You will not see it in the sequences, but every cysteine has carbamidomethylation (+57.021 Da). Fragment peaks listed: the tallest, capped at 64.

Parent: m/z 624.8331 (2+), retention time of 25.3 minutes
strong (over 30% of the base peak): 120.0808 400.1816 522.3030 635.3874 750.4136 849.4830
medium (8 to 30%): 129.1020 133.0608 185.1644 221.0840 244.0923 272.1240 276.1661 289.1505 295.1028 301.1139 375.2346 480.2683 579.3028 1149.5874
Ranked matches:
* VGDQVDIFVTR (0.99)
Mods: none; Elemental formula: C55H89N15O18; Calculated monoisotopic mass: 1247.6510 Da; Backbone bonds with an ion: 8 of 10; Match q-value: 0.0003
Peak annotations: 120.0808 -> imm. F, 129.1020 -> a2, 244.0923 -> int. DQ, 272.1240 -> b3, 276.1661 -> y2, 301.1139 -> int. GDQ, 375.2346 -> y3, 400.1816 -> b4, 480.2683 -> y8-H2O++, 522.3030 -> y4, 635.3874 -> y5, 750.4136 -> y6, 849.4830 -> y7, 1149.5874 -> y10

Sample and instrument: Sample details: material: biological traces on historical clothing; extract: SDS-PAGE single band, trypsin digest. The digesting enzyme was trypsin. Which instrument? Orbitrap Astral.